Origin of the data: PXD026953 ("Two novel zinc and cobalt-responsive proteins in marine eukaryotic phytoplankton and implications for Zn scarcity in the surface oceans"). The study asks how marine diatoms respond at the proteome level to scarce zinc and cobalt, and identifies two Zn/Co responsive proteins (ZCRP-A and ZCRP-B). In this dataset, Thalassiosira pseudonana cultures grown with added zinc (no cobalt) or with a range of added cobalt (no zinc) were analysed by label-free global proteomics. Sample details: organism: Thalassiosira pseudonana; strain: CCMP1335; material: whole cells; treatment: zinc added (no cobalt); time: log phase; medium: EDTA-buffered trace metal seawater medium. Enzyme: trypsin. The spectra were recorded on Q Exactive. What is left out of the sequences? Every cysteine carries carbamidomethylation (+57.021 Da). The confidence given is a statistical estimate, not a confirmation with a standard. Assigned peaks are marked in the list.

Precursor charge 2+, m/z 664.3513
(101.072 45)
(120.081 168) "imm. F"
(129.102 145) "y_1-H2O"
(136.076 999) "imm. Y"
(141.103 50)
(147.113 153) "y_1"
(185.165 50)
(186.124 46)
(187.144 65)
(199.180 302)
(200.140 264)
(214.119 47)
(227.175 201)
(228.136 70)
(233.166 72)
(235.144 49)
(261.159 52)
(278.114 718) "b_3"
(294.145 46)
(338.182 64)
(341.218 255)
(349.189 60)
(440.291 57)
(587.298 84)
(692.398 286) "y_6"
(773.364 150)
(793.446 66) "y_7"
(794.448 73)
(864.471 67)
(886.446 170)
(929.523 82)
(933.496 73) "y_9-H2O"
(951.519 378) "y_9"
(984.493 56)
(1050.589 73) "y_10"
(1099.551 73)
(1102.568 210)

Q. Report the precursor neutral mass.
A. The m/z less the proton mass (1.00728), all multiplied by 2, is 1326.688 Da.

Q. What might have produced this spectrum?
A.
* GGYVSATPTFTVK - 99%

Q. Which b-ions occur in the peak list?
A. b3.

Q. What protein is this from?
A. Ornithine cyclodeaminase (THAPSDRAFT_260953, B8BQZ0, Thalassiosira pseudonana), residues 97 to 109.

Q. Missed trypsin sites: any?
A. No, none.

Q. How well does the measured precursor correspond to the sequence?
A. m/z (calc) = 664.3483; error = +4.6 ppm.